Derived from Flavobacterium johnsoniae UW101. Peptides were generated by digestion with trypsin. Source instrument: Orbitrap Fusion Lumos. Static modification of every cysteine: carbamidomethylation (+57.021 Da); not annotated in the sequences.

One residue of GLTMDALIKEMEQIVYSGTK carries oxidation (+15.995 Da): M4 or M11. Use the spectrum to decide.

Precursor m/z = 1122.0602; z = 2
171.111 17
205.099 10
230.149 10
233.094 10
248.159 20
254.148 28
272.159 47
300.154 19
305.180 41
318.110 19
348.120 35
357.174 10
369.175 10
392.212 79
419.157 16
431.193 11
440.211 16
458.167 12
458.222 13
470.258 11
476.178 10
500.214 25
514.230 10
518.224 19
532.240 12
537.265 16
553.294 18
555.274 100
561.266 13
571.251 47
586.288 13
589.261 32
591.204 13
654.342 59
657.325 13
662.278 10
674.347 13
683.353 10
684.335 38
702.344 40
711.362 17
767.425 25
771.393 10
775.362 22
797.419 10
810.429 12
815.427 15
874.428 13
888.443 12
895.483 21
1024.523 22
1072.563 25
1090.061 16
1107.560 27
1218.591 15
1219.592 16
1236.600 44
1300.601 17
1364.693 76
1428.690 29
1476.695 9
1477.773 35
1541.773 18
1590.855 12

There is a fit between b(6) at 589.261, b(7) at 702.344 and y(12) at 1428.690 and M11, and none between b(6) at 589.261, b(7) at 702.344 and y(12) at 1428.690 and M4. The modification sits at M11, so the peptide is GLTMDALIKEM[+15.9949]EQIVYSGTK.

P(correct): 99%
Assignments: 248.159 (y(2)); 305.180 (y(3)); 392.212 (y(4)); 555.274 (y(5)); 654.342 (y(6)); 767.425 (y(7)); 895.483 (y(8)); 1024.523 (y(9)); 586.288 (y(10)++); 1300.601 (y(11)); 1428.690 (y(12)); 1541.773 (y(13)); 771.393 (y(13)++); 171.111 (b(2)); 272.159 (b(3)); 518.224 (b(5)); 589.261 (b(6)); 702.344 (b(7)); 815.427 (b(8)); 1072.563 (b(10)); 1219.592 (b(11)); 1476.695 (b(13)); 230.149 (y(2)-H2O); 537.265 (y(5)-H2O); 1107.560 (y(10)-CH4SO); 1236.600 (y(11)-CH4SO); 1364.693 (y(12)-CH4SO); 1477.773 (y(13)-CH4SO); 1590.855 (y(14)-CH4SO); 254.148 (b(3)-H2O); 500.214 (b(5)-H2O); 571.251 (b(6)-H2O); 684.335 (b(7)-H2O); 797.419 (b(8)-H2O); 561.266 (a(6)); 674.347 (a(7)); 1090.061 (p-CH4SO++); 205.099 (TM-CO internal); 233.094 (TM internal); 300.154 (DAL internal); 318.110 (MDA internal); 348.120 (TMD internal); 419.157 (TMDA internal); 431.193 (MDAL internal); 470.258 (EQIV internal)